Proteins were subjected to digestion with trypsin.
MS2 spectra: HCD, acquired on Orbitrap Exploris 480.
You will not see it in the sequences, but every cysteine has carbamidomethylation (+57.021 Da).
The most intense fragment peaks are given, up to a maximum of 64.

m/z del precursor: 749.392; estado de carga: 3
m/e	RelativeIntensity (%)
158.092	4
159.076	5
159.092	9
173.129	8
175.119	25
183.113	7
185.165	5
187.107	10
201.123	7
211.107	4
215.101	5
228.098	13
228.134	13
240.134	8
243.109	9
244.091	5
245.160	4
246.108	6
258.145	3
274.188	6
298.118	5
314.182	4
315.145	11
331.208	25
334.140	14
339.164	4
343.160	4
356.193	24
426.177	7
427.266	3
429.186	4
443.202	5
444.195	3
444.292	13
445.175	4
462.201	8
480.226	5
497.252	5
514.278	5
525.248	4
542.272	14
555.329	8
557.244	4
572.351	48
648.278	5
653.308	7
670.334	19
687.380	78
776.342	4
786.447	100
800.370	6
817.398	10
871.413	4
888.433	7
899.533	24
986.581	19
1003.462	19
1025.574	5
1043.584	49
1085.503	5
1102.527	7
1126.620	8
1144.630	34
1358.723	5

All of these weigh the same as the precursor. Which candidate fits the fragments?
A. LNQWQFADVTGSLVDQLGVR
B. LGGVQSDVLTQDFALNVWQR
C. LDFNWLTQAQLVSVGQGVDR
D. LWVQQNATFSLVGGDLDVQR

A, that is, LNQWQFADVTGSLVDQLGVR.

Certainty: firm, 99%
Assigned peaks: 175.119 (y1) | 274.188 (y2) | 331.208 (y3) | 444.292 (y4) | 572.351 (y5) | 687.380 (y6) | 786.447 (y7) | 899.533 (y8) | 1043.584 (y10) | 1144.630 (y11) | 1358.723 (y13) | 228.134 (b2) | 356.193 (b3) | 542.272 (b4) | 670.334 (b5) | 817.398 (b6) | 888.433 (b7) | 1003.462 (b8) | 1102.527 (b9) | 158.092 (y1-NH3) | 314.182 (y3-NH3) | 427.266 (y4-NH3) | 555.329 (y5-NH3) | 1025.574 (y10-H2O) | 1126.620 (y11-H2O) | 211.107 (b2-NH3) | 339.164 (b3-NH3) | 525.248 (b4-NH3) | 653.308 (b5-NH3) | 800.370 (b6-NH3) | 871.413 (b7-NH3) | 1085.503 (b9-NH3) | 514.278 (a4) | 159.076 (internal-TG) | 173.129 (internal-VT-CO) | 183.113 (internal-VT-H2O) | 187.107 (internal-DV-CO) | 201.123 (internal-VT) | 215.101 (internal-DV) | 228.098 (internal-TGS-H2O) | 240.134 (internal-VTG-H2O) | 243.109 (internal-NQ) | 244.091 (internal-DQ) | 246.108 (internal-TGS) | 258.145 (internal-VTG) | 315.145 (internal-QW) | 334.140 (internal-FAD) | 343.160 (internal-VDQ) | 429.186 (internal-NQW) | 443.202 (internal-QWQ) | 462.201 (internal-QFAD) | 557.244 (internal-NQWQ) | 159.092 (Imm-W)